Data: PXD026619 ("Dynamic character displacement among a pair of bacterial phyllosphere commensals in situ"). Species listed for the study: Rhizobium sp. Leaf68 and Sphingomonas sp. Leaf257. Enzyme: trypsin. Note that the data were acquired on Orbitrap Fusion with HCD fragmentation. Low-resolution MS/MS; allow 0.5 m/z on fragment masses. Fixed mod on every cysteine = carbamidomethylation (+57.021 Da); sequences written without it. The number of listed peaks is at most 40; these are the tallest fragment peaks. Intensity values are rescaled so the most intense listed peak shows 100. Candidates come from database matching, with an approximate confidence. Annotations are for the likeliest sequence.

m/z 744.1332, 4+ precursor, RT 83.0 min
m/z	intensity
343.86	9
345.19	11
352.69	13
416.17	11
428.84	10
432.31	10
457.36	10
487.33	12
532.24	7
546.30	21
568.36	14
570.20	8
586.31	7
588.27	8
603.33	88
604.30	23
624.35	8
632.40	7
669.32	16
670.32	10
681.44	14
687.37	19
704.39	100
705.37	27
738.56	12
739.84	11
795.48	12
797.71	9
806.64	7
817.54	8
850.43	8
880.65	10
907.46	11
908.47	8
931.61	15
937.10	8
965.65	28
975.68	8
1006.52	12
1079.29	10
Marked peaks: 704.39 [y(7)], 603.33 [y(6)], 965.65 [b(19)²⁺], 705.37 [y(7) M+1], 604.30 [y(6) M+1], 546.30 [y(5)], 687.37 [b(6)], 669.32 [b(6)-H2O], 931.61 [y(10)], 352.69 [y(7)²⁺], 487.33 [b(4)], 1006.52 [b(9)], 416.17 [b(3)], 345.19 [y(3)], 739.84 [prec-H2O⁴⁺], 907.46 [b(8)], 432.31 [y(4)], 1079.29 [b(22)²⁺], 880.65 [b(17)²⁺], 588.27 [b(5)], 850.43 [b(7)], 817.54 [y(8)], 937.10 [b(18)²⁺], 975.68 [y(21)-H2O²⁺], 570.20 [b(5)-H2O], 586.31 [y(6)-NH3], 806.64 [y(17)²⁺]
Best hit: DYHATVYGVGAEVGPKDIGLGGLTGNSGLR (very strong, 99%)
Calculated monoisotopic mass: 2972.4992 Da
Error: +1.5 ppm
Explained intensity: 80%
Source protein: Opacity protein (N4G62_08545, A0ABU5LQ67)
Residues: 160-189
Measured neutral mass: 2972.504 Da
Specificity: one end was not made by the enzyme